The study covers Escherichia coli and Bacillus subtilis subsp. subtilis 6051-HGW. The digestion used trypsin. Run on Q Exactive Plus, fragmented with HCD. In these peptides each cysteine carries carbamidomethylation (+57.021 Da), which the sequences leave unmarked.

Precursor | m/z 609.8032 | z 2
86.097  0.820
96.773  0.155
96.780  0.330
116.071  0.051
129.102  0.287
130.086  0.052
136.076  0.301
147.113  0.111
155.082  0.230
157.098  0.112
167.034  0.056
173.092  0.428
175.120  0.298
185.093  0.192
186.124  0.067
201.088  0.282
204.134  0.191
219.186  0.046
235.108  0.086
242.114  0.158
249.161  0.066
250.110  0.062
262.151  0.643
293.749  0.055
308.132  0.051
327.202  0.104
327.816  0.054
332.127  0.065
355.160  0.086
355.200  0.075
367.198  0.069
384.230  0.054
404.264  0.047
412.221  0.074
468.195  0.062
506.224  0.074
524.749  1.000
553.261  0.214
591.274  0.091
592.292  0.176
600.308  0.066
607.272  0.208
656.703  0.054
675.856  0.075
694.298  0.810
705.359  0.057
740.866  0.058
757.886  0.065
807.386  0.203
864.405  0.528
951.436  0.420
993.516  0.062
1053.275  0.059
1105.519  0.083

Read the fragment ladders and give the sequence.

The precursor's neutral mass is 1217.592 Da, given m/z 609.8032 and charge 2+.

y series (read from the C-terminus; start 19.018, water plus a proton):
y1 175.120: +156.102 = R
y2 262.151: +87.031 = S
y4 506.224: +244.073 = a gap that fits D + E, or M(+15.99) + P (order open)
y5 607.272: +101.048 = T
y6 694.298: +87.026 = S
y7 807.386: +113.088 = L/I
y8 864.405: +57.019 = G
y9 951.436: +87.031 = S
y11 1105.519: +154.083 = a gap that fits G + P (order open)
Mass difference, last y ion to MH+: 113.08 = L/I

Stepping through the b ions from the N-terminus, beginning from a proton (1.007):
b? 355.200: +354.193 = a stretch that the mass alone does not identify
b? 412.221: +57.021 = G

So far the sequence reads L[154.083 Da]SGLST[244.073 Da]SR, with masses in place of the unread parts. Leu and Ile weigh the same, so both are written L.

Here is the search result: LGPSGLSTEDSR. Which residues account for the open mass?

154.083 Da is GP, whose residues add up to 154.074.
244.073 Da is ED, whose residues add up to 244.070.
Whole peptide: calculated 1217.589 Da, measured 1217.592.

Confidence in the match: confident, 99%
What each peak is: 524.749 is y10++ | 86.097 is immonium L/I | 694.298 is y6+ | 262.151 is y2+ | 864.405 is y8+ | 951.436 is y9+ | 175.120 is y1+ | 155.082 is internal-GP | 553.261 is y11++ | 607.272 is y5+ | 807.386 is y7+ | 185.093 is internal-PS | 242.114 is internal-GPS | 157.098 is internal-PS-CO | 327.202 is a4+ | 1105.519 is y11+ | 355.200 is b4+ | 506.224 is y4+ | 412.221 is b5+